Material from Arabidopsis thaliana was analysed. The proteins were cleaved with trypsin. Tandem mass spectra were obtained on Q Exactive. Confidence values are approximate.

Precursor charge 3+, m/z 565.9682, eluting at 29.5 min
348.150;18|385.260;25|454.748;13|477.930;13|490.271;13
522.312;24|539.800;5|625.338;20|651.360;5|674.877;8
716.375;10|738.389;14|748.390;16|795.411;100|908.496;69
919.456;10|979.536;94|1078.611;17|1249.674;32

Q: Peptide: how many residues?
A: 16 residues long.

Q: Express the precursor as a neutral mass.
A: Computed: 1694.883 Da. Method: (m/z − 1.00728) × 3.

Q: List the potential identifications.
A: TVM[Oxidation]VGNVALGSEHPIR
Probability: 0.99

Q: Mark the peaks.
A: y3 (385.260), y8(2+) (454.748), y9(2+) (490.271), y4 (522.312), y10(2+) (539.800), y12(2+) (625.338), y5 (651.360), y13(2+) (674.877), y6 (738.389), y14(2+) (748.390), y7 (795.411), y8 (908.496), y9 (979.536), y10 (1078.611), y12 (1249.674)

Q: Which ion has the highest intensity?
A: The ion at m/z 795.411 is y7, corresponding to the last 7 residues (GSEHPIR), charge 1+.

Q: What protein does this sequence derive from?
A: 4-hydroxy-3-methylbut-2-en-1-yl diphosphate synthase (ferredoxin), chloroplastic (ISPG, F4K0E8), residues 89 to 104; number of other genes with the same peptide: 2.

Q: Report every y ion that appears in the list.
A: y3, y4, y5, y6, y7, y8, y9, y10, y12, y13 and y14.